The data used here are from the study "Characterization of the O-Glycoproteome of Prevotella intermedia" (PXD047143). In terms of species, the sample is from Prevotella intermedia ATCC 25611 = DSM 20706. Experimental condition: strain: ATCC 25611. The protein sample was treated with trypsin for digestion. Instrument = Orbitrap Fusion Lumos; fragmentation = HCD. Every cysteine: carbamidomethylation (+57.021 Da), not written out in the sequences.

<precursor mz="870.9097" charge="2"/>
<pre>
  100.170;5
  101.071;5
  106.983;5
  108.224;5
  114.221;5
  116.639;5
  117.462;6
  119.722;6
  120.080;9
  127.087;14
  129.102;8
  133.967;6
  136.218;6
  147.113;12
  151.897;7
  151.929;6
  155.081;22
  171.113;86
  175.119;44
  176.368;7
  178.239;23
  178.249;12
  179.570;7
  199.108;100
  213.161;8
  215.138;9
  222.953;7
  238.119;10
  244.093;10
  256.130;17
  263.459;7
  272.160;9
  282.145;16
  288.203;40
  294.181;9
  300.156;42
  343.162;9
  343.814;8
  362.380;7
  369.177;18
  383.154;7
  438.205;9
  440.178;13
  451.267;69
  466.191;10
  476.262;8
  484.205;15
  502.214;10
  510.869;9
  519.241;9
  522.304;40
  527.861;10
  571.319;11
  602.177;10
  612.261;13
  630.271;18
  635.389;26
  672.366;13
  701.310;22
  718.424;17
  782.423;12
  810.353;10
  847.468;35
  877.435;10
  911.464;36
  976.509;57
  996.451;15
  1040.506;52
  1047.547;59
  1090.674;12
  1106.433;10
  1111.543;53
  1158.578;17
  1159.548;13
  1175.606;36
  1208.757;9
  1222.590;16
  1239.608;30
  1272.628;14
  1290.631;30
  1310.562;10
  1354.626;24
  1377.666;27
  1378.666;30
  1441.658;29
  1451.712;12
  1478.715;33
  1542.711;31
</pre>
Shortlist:
1. (+26)-TATSDQAEEM(ox)LAYIR (confidence 80%)
Fragment matches: Imm-Q = 101.071, a2 = 171.113, y1 = 175.119, b2 = 199.108, internal-DQ = 244.093, a3 = 272.160, b3-H2O = 282.145, y2 = 288.203, b3 = 300.156, b4-H2O = 369.177, y3 = 451.267, b5-H2O = 484.205, b5 = 502.214, y4 = 522.304, b6-H2O = 612.261, b6 = 630.271, y5 = 635.389, b7 = 701.310, y6-CH4SO = 718.424, y6 = 782.423, y7-CH4SO = 847.468, y7 = 911.464, y8-CH4SO = 976.509, y8 = 1040.506, y9-CH4SO = 1047.547, b10 = 1106.433, y9 = 1111.543, y10-CH4SO = 1175.606, y10-NH3 = 1222.590, y10 = 1239.608, y11-CH4SO = 1290.631, y11 = 1354.626, y12-CH4SO = 1377.666, y12-CH4SO M+1 = 1378.666, y12 = 1441.658, y13-CH4SO = 1478.715, y13 = 1542.711